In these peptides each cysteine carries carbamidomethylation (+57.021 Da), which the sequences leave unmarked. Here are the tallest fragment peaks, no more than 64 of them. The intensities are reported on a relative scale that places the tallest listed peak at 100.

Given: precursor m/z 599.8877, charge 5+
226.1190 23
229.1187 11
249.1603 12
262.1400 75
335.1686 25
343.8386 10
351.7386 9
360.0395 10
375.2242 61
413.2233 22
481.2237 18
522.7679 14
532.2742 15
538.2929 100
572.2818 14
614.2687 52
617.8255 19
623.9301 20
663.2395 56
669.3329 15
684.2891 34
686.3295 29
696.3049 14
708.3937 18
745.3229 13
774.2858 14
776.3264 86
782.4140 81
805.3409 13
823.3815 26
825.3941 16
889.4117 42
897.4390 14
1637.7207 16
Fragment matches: 413.2233 y3, 686.3295 y6, 823.3815 y7, 663.2395 b5, 776.3264 b6, 889.4117 b7
Match: M[+15.9949]REDDLLIITADHGNDPIHHGTDHTR [0.60] or another sequence or form [0.40]
Observed mass: 2994.402 Da

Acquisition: Sample details: organism: Bacillus sp. The digesting enzyme was trypsin.